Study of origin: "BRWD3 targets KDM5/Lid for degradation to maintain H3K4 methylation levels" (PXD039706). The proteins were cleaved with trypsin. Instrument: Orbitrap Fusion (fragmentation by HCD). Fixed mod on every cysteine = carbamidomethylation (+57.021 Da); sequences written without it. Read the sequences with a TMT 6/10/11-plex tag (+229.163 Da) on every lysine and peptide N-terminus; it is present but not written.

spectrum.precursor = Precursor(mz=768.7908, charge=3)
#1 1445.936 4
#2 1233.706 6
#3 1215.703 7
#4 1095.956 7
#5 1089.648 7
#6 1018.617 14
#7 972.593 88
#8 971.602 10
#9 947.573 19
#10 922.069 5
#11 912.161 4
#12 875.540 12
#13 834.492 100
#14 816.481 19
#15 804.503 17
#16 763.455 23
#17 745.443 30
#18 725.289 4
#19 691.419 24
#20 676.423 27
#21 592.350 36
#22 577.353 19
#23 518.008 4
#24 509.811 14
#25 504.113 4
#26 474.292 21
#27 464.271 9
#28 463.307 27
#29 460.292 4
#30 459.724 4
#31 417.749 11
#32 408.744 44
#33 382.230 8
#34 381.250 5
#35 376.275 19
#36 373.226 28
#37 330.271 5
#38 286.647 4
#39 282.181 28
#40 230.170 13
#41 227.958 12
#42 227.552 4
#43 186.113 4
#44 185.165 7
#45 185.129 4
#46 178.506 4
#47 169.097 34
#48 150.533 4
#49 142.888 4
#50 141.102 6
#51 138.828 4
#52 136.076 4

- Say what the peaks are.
  136.08: imm(Y)
141.10: int(PA-CO)
169.10: int(PA)
185.13: int(AL)
230.17: cleaved tag
282.18: int(PAL)
376.28: y1
381.25: int(VPAL)
463.31: y2
464.27: b2
577.35: b3
592.35: y3
676.42: b4
691.42: y4
745.44: b5-H2O
763.46: b5
804.50: y5
816.48: b6-H2O
834.49: b6
875.54: y6
947.57: b7
972.59: y7
1018.62: b8
1089.65: b9
1233.71: b11

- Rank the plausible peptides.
  * YALVSAIAASGVPALVQ(deam)SK [0.99]

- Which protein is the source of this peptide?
  Large ribosomal subunit protein uL4 (RpL4, P09180), residues 125 to 143 (not unique: other genes encoding it, 1).

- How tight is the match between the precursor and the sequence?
  Referenced to the computed m/z of 768.7908, the error is 0.0 ppm.